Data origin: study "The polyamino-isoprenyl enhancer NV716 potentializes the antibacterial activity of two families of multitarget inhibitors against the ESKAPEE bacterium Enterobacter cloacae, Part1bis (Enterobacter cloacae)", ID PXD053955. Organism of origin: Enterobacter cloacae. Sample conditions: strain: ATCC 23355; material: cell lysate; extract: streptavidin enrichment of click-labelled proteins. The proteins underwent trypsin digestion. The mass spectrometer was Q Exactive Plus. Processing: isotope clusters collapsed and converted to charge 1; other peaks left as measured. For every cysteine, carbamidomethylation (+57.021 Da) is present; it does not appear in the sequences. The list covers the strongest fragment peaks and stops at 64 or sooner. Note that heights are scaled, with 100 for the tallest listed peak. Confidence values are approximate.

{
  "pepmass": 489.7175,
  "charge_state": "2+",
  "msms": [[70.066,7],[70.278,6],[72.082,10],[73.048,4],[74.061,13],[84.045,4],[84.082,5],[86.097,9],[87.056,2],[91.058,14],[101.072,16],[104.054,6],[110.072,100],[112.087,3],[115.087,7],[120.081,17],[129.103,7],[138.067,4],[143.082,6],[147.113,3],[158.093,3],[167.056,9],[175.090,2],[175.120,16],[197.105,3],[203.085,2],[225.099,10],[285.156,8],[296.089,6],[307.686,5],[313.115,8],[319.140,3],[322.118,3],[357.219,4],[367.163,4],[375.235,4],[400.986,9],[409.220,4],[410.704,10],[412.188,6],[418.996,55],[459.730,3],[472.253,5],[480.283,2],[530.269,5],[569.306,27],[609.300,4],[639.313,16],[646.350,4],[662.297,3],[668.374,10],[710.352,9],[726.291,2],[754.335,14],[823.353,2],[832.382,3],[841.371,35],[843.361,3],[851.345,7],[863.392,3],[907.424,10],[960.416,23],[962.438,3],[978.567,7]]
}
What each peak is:
* 74.061 = imm T
* 84.045 = imm E-H2O
* 110.072 = imm H
* 112.087 = imm R-NH3
* 120.081 = imm F
* 158.093 = y1-NH3
* 175.120 = y1
* 197.105 = a2
* 225.099 = b2
* 322.118 = b3-H2O
* 409.220 = y3
* 412.188 = y7-H2O++
* 639.313 = y5
* 754.335 = y6
* 823.353 = y7-H2O
* 841.371 = y7
Candidates: {"HSDTESFR": "near certain, 99%"}
PTMs: none; Molecular formula: C40H59N13O16; Monoisotopic mass: 977.4203 Da; Mass error: +0.2 ppm; Intensity explained: 40%; Backbone bonds with an ion: 5 of 7; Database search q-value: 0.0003; Source protein: ATP-binding protein (HWQ14_16315, A0A7H8UGQ3); Location: 310-317; Residues the ladder does not order: T4-E5, S6-F7